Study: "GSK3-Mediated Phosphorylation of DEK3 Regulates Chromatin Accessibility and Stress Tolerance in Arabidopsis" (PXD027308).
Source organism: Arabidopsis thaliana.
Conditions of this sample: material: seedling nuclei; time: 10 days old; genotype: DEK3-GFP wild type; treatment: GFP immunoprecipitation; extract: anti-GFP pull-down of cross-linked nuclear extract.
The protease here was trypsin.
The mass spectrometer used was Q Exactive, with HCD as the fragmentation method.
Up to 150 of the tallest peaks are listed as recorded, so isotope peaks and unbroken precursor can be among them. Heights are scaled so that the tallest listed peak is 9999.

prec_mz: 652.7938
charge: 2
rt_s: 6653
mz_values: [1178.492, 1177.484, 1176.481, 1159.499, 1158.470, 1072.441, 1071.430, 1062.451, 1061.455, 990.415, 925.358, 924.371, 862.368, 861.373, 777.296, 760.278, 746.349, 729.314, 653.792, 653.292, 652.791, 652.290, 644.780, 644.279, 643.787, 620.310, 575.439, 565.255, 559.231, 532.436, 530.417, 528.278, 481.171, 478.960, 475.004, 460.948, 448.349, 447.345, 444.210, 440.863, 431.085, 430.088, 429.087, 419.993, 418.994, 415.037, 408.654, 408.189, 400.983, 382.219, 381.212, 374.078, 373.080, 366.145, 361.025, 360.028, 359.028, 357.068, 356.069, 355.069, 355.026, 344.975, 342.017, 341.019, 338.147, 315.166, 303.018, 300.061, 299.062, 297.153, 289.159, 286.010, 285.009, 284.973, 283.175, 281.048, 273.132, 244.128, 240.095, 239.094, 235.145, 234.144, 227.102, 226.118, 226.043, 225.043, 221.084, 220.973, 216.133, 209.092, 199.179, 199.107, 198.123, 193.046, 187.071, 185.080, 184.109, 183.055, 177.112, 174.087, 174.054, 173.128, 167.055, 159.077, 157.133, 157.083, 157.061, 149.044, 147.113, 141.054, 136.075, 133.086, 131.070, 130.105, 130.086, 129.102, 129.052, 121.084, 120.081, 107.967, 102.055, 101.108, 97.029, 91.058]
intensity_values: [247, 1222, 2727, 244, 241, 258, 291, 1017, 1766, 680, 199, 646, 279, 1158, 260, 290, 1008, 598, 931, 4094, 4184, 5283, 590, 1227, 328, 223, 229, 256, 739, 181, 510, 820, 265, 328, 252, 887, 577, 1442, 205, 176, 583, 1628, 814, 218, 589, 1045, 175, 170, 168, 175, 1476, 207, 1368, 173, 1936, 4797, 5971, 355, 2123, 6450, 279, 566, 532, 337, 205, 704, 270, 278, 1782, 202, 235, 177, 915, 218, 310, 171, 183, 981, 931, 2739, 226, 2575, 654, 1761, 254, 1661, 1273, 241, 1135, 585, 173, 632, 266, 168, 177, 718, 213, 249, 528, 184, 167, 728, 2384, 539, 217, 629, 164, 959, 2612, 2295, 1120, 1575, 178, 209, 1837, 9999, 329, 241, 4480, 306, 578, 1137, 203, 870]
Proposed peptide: KDAEDW(diox)FFSK - 0.90
PTMs: dioxidation on W6
Calculated monoisotopic mass: 1303.5721 Da
Share of listed intensity explained: 45%
Protein match: Keratin, type I cytoskeletal 17 (KRT17, Q04695)
Observed mass: 1303.573 Da
Order not shown by the fragments: none
Annotation: a1 101.108, immonium E 102.055, immonium F 120.081, immonium F 13C 121.084, y1-H2O 129.102, y1-NH3 130.086, y1-H2O 13C 130.105, y1 147.113, a2 216.133, b2-H2O 226.118, b2-NH3 227.102, y2 234.144, y2 13C 235.145, b2 244.128, b3-H2O 297.153, b3 315.166, y3 381.212, y3 13C 382.219, b4 444.210, int DW(diox)F 481.171, y4 528.278, b5 559.231, p-H2O++ 643.787, p-NH3++ 644.279, p-NH3++ 13C 644.780, p++ 652.791, p++ 13C 653.292, p++ 13C2 653.792, y5 746.349, b6-NH3 760.278, b6 777.296, y6 861.373, y6 13C 862.368, b7 924.371, y7 990.415, y8 1061.455, y8 13C 1062.451, b8 1071.430, b8 13C 1072.441, b9 1158.470, y9 1176.481, y9 13C 1177.484, y9 13C2 1178.492